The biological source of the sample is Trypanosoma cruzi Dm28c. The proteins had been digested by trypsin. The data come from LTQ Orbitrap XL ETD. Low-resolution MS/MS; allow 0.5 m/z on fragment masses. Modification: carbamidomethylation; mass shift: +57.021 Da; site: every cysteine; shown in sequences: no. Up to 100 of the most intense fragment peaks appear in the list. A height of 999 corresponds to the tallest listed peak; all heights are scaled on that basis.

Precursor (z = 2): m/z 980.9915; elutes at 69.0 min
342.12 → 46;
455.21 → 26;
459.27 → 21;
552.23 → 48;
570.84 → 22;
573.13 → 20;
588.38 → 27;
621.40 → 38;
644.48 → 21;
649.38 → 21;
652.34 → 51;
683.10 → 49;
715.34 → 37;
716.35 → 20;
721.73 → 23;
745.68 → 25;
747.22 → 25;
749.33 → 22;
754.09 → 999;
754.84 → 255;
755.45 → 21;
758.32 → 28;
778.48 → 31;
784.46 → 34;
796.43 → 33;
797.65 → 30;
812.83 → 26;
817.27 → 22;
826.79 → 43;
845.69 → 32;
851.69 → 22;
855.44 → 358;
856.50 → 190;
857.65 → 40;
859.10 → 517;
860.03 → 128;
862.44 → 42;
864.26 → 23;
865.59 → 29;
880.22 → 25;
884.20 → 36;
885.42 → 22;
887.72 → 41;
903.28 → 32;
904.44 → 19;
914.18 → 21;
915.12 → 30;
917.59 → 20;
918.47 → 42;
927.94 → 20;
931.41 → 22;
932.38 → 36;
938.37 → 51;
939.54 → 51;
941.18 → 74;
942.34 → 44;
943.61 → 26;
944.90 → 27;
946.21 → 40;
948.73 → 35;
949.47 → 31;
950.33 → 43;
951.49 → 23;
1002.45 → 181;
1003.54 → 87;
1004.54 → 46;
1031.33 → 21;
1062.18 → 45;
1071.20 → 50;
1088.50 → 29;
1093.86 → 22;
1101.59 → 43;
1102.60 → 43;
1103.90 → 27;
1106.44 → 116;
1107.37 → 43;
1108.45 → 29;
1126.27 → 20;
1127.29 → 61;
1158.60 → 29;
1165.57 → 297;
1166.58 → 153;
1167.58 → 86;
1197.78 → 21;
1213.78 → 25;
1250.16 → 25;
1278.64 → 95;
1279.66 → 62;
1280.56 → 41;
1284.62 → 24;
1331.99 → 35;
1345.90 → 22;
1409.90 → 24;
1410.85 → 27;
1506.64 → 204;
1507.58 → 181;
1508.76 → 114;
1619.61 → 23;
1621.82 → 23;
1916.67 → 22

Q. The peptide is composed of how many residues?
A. Length: 18 residues.

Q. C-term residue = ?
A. Lysine [K].

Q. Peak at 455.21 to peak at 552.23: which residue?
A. With a residue mass of 97.05, proline (P) matches the gap of 97.02.

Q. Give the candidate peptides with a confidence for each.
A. DEPLPMLYM[Oxidation]PDALGGVVK - 0.99

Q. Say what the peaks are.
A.
459.27 → y5
758.32 → y8
855.44 → y9
1002.45 → y10
1165.57 → y11
1278.64 → y12
1506.64 → y14
754.09 → y14 2+
859.10 → y16 2+
342.12 → b3
455.21 → b4
552.23 → b5
796.43 → b7
1106.44 → b9
778.48 → b7-H2O
1088.50 → b9-H2O
931.41 → a8
856.50 → y9 13C
1003.54 → y10 13C
1107.37 → b9 13C
1166.58 → y11 13C
1279.66 → y12 13C
1507.58 → y14 13C

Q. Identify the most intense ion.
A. The m/z 754.09 peak is y14 2+, meaning the last 14 residues (PMLYMPDALGGVVK), charge 2+.

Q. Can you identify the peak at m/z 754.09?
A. m/z 754.09 is due to y14 2+, that is, the last 14 residues (PMLYMPDALGGVVK), charge 2+.